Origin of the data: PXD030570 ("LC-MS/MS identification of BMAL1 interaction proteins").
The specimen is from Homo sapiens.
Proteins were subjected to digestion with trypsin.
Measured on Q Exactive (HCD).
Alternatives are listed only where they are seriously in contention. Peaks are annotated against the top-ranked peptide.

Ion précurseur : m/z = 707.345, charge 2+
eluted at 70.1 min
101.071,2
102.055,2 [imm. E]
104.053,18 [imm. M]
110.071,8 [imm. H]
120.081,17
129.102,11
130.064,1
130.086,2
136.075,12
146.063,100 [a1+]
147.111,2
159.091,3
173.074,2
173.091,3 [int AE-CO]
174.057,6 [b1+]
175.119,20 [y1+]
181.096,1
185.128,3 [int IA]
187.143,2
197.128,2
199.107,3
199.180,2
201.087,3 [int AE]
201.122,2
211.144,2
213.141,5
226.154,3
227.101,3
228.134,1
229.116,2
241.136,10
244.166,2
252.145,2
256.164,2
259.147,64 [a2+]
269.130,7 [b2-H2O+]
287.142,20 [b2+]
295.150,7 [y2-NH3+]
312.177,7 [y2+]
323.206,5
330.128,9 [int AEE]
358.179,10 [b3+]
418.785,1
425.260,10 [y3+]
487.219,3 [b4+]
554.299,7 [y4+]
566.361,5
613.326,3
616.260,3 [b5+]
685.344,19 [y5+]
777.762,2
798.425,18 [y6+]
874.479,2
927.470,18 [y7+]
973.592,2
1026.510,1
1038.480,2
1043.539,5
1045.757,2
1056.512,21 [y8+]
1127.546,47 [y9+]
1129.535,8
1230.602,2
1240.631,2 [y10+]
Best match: [+42.0106]-MIAEEIMEIHR
P(correct): 0.80
Observed mass: 1412.675 Da